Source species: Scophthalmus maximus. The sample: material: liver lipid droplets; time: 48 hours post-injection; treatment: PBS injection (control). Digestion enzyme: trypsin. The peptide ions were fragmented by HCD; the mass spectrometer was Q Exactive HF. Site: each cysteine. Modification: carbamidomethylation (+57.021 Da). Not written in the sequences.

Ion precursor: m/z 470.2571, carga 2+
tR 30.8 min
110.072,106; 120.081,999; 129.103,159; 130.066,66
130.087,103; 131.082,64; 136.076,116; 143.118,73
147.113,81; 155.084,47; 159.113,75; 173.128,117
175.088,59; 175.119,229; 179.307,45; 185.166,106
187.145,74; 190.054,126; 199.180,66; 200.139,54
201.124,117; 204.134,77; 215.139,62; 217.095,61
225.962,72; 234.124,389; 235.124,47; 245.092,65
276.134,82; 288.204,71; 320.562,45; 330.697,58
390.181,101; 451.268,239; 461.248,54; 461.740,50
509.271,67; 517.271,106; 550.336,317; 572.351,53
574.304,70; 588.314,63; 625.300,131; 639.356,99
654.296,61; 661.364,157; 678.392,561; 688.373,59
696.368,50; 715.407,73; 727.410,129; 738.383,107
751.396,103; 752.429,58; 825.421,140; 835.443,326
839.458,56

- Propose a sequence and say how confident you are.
  NFQVYIR
Probability: 99%

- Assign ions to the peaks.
  immonium F 120.08
y5 678.39
a2 234.12
y4 550.34
y3 451.27
y1 175.12
y5-NH3 661.36
immonium Y 136.08
b3 390.18
int(FQ) 276.13
y2 288.20
b2-NH3 245.09
precursor-H2O++ 461.25
precursor-NH3++ 461.74